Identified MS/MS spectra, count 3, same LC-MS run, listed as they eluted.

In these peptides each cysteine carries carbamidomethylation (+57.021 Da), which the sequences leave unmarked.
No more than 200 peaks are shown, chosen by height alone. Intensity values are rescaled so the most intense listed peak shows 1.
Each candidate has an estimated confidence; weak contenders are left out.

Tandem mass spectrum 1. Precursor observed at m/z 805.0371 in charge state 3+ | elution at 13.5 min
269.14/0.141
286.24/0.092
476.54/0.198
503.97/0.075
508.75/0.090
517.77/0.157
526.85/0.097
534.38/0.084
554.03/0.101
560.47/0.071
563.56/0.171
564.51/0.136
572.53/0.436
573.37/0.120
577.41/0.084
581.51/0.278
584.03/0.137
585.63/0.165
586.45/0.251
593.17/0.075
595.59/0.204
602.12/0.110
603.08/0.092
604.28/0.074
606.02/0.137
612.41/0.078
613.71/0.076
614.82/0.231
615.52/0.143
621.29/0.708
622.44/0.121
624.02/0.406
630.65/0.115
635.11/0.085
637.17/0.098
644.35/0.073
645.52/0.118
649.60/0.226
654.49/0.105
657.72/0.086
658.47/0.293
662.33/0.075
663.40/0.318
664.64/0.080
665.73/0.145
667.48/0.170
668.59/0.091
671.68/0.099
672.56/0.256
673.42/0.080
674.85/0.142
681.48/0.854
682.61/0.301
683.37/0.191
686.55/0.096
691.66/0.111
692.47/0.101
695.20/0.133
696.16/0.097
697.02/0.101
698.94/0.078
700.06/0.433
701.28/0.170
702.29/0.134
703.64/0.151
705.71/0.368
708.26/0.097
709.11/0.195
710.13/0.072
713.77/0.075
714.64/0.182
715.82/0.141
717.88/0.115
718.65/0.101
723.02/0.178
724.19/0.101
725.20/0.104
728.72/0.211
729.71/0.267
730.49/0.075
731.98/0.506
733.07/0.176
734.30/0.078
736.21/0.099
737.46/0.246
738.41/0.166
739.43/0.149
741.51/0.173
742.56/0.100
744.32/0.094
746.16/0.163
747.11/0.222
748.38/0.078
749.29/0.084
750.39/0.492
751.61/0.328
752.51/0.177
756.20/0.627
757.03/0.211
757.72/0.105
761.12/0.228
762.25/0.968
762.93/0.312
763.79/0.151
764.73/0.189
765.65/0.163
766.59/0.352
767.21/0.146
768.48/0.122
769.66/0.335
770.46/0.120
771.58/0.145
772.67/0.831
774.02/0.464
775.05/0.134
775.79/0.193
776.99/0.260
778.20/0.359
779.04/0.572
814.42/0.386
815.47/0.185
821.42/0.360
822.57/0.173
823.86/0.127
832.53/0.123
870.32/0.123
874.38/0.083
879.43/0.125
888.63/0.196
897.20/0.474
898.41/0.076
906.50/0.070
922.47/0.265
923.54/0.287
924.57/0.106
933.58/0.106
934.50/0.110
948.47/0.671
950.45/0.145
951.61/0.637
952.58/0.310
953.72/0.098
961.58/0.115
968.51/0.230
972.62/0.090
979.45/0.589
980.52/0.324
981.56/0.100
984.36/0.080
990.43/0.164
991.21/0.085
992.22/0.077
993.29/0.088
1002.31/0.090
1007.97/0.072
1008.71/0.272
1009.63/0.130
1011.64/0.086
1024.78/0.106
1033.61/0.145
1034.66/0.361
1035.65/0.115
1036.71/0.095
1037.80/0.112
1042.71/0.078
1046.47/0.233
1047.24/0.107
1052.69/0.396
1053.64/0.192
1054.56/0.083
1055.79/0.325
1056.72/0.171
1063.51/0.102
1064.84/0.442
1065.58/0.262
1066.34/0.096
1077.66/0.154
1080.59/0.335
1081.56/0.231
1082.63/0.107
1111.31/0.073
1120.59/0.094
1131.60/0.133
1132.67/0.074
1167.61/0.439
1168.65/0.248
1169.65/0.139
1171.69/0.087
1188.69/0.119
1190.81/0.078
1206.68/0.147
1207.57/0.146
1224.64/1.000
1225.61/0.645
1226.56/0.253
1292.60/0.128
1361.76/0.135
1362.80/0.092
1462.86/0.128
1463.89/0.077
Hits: {"ERPSGSSLHTHGSTGTAEGGNMSR": "high"}
Interpreted peaks: 621.29 y6+, 750.39 y7+ +E, 821.42 y8+ +A, 922.47 y9+ +T, 979.45 y10+ +G, 1080.59 y11+ +T, 1167.61 y12+ +S, 1224.64 y13+ +G, 681.48 y14++ +H, 731.98 y15++ +T, 972.62 y20++, 1064.84 y22++ +PS, 762.25 y23+++ +R, 286.24 b2+ +ER, 814.42 b8+, 951.61 b9+ +H, 1052.69 b10+ +T, 624.02 b12++ +HG, 667.48 b13++ +S, 717.88 b14++ +T, 832.53 b17++ +GTA, 897.20 b18++ +E, 1063.51 y11-NH3+, 269.14 b2-NH3+, 934.50 b9-NH3+, 622.44 y6+ M+1, 815.47 b8+ M+1, 822.57 y8+ M+1, 952.58 b9+ M+1, 980.52 y10+ M+1, 1053.64 b10+ M+1, 1081.56 y11+ M+1, 1168.65 y12+ M+1, 1225.61 y13+ M+1

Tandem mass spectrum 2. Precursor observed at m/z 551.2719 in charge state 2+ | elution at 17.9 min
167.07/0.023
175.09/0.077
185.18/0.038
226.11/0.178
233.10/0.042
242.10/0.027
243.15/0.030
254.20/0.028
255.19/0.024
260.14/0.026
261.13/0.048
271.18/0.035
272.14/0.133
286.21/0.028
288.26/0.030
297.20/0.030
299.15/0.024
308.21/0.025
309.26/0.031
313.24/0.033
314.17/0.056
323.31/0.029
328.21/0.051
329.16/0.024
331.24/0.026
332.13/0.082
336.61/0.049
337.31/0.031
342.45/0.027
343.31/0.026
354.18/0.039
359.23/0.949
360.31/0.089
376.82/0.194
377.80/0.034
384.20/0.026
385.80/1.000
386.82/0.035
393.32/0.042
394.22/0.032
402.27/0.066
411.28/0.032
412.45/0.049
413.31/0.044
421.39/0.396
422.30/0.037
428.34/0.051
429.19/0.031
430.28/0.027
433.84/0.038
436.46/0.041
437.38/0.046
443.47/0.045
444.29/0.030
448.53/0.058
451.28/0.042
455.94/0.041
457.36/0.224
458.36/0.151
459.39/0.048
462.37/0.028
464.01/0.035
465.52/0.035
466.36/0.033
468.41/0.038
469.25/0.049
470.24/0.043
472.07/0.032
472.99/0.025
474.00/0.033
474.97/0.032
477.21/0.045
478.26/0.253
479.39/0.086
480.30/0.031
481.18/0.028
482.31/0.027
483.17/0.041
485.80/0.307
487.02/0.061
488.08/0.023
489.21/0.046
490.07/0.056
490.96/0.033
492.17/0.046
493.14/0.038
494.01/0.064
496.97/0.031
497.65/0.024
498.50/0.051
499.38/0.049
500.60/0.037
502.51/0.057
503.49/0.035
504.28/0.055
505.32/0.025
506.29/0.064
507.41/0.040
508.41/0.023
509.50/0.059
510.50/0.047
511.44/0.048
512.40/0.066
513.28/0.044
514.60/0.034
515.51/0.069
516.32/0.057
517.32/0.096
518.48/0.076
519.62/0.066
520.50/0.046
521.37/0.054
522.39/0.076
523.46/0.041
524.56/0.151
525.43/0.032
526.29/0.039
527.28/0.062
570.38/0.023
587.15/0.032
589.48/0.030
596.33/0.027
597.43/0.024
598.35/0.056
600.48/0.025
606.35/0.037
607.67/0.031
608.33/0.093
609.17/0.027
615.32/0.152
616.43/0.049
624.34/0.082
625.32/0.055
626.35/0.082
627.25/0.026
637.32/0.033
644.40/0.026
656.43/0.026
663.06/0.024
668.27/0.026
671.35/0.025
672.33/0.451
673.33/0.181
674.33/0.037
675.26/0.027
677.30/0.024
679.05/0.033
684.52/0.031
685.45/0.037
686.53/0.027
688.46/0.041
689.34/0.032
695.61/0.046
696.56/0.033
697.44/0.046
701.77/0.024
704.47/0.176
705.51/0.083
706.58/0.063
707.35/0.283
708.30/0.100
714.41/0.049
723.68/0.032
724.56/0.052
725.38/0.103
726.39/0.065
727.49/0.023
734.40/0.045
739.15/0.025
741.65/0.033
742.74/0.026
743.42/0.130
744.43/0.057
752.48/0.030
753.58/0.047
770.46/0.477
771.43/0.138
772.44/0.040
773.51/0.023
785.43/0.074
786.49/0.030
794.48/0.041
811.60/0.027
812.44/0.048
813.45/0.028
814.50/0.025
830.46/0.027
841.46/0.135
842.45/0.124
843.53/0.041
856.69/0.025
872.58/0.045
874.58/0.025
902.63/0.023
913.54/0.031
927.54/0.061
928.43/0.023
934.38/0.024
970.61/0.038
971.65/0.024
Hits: {"EMAPQSVSPR": "high"}
Interpreted peaks: 272.14 y2+ +PR, 359.23 y3+ +S, 770.46 y7+, 385.80 y7++, 841.46 y8+ +A, 421.39 y8++, 261.13 b2+ +EM, 332.13 b3+ +A, 743.42 b7+, 626.35 b6-H2O+, 725.38 b7-H2O+, 360.31 y3+ M+1, 744.43 b7+ M+1, 771.43 y7+ M+1

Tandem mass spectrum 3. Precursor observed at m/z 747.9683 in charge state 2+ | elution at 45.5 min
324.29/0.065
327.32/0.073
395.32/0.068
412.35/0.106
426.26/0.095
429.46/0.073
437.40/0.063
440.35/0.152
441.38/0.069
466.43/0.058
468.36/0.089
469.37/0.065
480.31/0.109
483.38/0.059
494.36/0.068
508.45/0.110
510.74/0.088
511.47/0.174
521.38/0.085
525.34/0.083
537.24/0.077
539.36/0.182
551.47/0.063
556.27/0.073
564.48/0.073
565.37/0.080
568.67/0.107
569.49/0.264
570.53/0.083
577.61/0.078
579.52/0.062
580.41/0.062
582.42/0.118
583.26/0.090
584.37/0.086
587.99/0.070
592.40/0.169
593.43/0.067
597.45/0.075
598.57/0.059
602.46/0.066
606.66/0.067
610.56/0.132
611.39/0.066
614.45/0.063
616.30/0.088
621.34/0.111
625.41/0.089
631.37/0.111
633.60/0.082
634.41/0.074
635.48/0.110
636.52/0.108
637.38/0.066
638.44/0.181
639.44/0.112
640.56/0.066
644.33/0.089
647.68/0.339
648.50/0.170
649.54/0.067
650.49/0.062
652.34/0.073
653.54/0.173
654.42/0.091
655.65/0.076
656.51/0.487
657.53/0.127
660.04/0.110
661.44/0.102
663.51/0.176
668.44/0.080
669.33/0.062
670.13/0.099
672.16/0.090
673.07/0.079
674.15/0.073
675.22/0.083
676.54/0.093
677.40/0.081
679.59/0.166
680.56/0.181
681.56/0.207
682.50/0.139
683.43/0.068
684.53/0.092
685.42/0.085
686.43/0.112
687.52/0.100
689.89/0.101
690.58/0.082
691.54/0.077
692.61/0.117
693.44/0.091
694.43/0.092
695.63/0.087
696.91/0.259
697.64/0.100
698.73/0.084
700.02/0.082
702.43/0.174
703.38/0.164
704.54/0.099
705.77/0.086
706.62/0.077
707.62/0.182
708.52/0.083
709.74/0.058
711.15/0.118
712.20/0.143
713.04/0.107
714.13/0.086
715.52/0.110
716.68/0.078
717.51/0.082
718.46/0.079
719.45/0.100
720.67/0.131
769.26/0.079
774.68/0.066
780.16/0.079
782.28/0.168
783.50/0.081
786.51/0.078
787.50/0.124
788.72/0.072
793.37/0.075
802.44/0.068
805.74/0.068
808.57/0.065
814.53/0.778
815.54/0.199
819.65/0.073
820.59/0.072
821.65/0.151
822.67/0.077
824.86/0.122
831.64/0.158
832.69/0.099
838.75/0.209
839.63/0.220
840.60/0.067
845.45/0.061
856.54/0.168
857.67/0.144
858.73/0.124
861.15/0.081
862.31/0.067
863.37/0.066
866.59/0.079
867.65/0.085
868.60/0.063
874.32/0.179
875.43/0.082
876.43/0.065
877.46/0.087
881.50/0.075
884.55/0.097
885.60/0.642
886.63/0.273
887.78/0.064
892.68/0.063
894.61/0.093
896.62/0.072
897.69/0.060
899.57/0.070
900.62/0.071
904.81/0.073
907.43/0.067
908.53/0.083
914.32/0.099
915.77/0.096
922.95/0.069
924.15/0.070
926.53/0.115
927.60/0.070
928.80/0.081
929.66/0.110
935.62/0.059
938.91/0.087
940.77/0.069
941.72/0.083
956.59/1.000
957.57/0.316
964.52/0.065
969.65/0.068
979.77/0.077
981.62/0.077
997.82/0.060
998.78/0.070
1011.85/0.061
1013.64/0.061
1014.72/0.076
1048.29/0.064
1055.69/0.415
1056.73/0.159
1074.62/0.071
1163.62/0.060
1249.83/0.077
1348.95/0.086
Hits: {"VGIGLVAAASSPLLVK": "high"}
Interpreted peaks: 569.49 y5+, 656.51 y6+ +S, 814.53 y8+ +AS, 885.60 y9+ +A, 956.59 y10+ +A, 1055.69 y11+ +V, 670.13 y14++ +IGL, 327.32 b4+, 440.35 b5+ +L, 539.36 b6+ +V, 610.56 b7+ +A, 681.56 b8+ +A, 839.63 b10+ +AS, 926.53 b11+ +S, 1249.83 b14+ +PLL, 1348.95 b15+ +V, 551.47 y5-H2O+, 638.44 y6-H2O+, 521.38 b6-H2O+, 592.40 b7-H2O+, 663.51 b8-H2O+, 908.53 b11-H2O+, 412.35 a5+, 582.42 a7+, 570.53 y5+ M+1, 593.43 b7-H2O+ M+1, 611.39 b7+ M+1, 657.53 y6+ M+1, 815.54 y8+ M+1, 840.60 b10+ M+1, 886.63 y9+ M+1, 927.60 b11+ M+1, 957.57 y10+ M+1, 1056.73 y11+ M+1

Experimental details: Sample from Homo sapiens. The study identifies endogenously SUMO2/3-modified proteins in HEK293 cells with tetracycline-induced BirA*-glucocorticoid receptor expression. Cells were treated with dexamethasone or ethanol vehicle, combined with heat shock (43 °C) or normal temperature (37 °C), in two biological replicates, and a normal IgG immunoprecipitation served as control. Experimental condition: strain: HEK293 Flp-In T-REx; material: cells; genotype: tetracycline-inducible BirA*-glucocorticoid receptor (wild type GR); treatment: vehicle (ethanol); time: 2 h; temperature: 37 °C (no heat shock); extract: SUMO2/3 immunoprecipitation. The protease here was trypsin. Spectra were recorded on LTQ Orbitrap Elite using CID fragmentation. Fragment masses are of low resolution, good to about 0.5 m/z.